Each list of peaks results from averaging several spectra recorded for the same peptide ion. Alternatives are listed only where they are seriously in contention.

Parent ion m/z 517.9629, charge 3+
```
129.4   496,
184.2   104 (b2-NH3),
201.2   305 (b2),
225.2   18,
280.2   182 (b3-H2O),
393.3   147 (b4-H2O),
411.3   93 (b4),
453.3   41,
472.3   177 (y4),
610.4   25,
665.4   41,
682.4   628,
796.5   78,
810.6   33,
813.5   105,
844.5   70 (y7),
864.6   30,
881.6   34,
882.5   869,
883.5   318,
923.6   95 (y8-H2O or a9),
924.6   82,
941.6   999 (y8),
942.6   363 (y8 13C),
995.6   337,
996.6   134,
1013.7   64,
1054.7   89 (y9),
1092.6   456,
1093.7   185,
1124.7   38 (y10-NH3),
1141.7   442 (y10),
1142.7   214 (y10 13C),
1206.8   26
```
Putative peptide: SLPISLPSREPDLK, probability 90%
Order not fixed by the main ion series: S1-L2, P3-I4, S8-E10, P11-K14

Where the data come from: Species of origin: Zea mays. Fragmentation | HCD. Low-resolution MS/MS; allow 0.5 m/z on fragment masses.